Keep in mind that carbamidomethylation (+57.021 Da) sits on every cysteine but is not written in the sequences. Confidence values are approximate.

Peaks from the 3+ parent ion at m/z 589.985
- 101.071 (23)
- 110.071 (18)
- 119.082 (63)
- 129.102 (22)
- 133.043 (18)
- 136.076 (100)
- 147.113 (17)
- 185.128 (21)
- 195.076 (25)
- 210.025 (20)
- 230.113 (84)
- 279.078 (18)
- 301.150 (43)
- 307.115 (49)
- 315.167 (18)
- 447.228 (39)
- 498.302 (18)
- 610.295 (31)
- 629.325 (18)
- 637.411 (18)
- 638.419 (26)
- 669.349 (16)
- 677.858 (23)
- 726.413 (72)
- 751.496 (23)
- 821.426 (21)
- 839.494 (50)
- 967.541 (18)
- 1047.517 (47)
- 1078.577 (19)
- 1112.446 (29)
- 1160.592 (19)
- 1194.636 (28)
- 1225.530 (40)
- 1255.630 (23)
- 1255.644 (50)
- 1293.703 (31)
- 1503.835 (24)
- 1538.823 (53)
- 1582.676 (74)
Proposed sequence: TQAIVCQQLDLTHLK (near certain, 99%)
Modified residues: only the fixed ones
Molecular formula: C76H130N22O24S
Theoretical neutral mass: 1766.9349 Da
Share of listed intensity explained: 39%
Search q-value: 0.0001
Protein match: ATP-binding cassette sub-family E member 1 (ABCE1, P61221)
Protein's organism: Homo sapiens
Order taken from the database: T1-Q2, C6-Q8, D10-L11, T12-L14
What each peak is: 101.071 (imm(Q)) | 110.071 (imm(H)) | 129.102 (y1-H2O) | 133.043 (imm(C(cam))) | 147.113 (y1) | 230.113 (b2) | 301.150 (b3) | 498.302 (y4) | 669.349 (y11-NH3++) | 677.858 (y11++) | 726.413 (y6) | 839.494 (y7) | 1078.577 (y9-NH3) | 1255.644 (y10) | 1538.823 (y13)

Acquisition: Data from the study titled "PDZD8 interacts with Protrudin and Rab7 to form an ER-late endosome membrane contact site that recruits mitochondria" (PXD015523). The origin of the sample is Homo sapiens. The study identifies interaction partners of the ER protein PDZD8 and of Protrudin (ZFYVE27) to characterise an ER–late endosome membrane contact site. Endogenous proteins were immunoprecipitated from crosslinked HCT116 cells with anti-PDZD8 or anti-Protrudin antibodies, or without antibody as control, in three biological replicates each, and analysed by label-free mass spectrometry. Recorded for this sample: strain: HCT116; material: cells; treatment: DSP crosslinking; extract: immunoprecipitation, on-bead tryptic digest. The peptides result from digestion with trypsin. Tandem mass spectra were obtained on Q Exactive Plus. Charge deconvolution was applied to those fragments whose charge was readable.